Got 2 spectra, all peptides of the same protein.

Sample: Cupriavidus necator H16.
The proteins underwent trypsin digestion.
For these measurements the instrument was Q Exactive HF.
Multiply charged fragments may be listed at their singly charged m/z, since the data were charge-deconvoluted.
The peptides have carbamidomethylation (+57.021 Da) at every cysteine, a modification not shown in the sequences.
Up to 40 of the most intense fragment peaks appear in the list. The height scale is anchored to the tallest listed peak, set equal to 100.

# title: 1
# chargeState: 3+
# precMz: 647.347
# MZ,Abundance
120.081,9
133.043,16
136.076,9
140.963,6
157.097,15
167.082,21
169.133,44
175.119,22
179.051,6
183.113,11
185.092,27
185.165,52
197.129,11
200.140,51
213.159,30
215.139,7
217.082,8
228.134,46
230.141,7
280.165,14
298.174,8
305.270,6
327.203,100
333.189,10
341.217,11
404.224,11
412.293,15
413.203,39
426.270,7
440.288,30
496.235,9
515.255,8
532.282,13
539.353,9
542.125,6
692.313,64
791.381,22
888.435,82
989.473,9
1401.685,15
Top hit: VLNIVPSLDTPVCQASAR, probability 99%
What each peak is: imm. C(cam) at 133.043; int(PS-CO) at 157.097; int(PS-H2O) at 167.082; int(VP-CO) at 169.133; y1 at 175.119; int(PS) at 185.092; a2 at 185.165; int(VP) at 197.129; int(LN-CO) at 200.140; b2 at 213.159; int(DT) at 217.082; int(LN) at 228.134; int(PSL-H2O) at 280.165; int(PSL) at 298.174; b3 at 327.203; y3 at 333.189; int(LNI) at 341.217; y4 at 404.224; a4 at 412.293; int(PSLD) at 413.203; b4 at 440.288; y5-NH3 at 515.255; y5 at 532.282; b5 at 539.353; y6 at 692.313; y7 at 791.381; y8 at 888.435; y9 at 989.473; y13 at 1401.685

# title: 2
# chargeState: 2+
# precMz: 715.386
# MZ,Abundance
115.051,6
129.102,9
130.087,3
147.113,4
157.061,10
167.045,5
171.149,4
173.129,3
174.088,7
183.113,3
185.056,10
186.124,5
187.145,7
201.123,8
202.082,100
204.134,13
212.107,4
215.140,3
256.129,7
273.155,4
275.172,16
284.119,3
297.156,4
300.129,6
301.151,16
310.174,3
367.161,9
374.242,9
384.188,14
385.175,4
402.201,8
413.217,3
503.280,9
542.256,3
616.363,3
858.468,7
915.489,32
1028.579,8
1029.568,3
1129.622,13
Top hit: SNVTLGGNAIEVAGK, probability 99%
What each peak is: int(GG) at 115.051; y1-H2O at 129.102; y1-NH3 at 130.087; y1 at 147.113; int(VT-CO) at 173.129; a2 at 174.088; int(VT-H2O) at 183.113; b2-NH3 at 185.056; y2-H2O at 186.124; int(TL-CO) at 187.145; int(VT) at 201.123; b2 at 202.082; y2 at 204.134; int(TL) at 215.140; a3 at 273.155; y3 at 275.172; int(GGNA) at 300.129; b3 at 301.151; y4 at 374.242; b4-H2O at 384.188; b4-NH3 at 385.175; b4 at 402.201; y5 at 503.280; y6 at 616.363; y9 at 858.468; y10 at 915.489; y11 at 1028.579; y12 at 1129.622

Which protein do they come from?
Thiol peroxidase (tpx, Q0K6X1).

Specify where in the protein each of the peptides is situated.
SNVTLGGNAIEVAGK (2-16), VLNIVPSLDTPVCQASAR (48-65).

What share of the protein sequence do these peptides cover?
20% coverage, from 33 of 166 residues.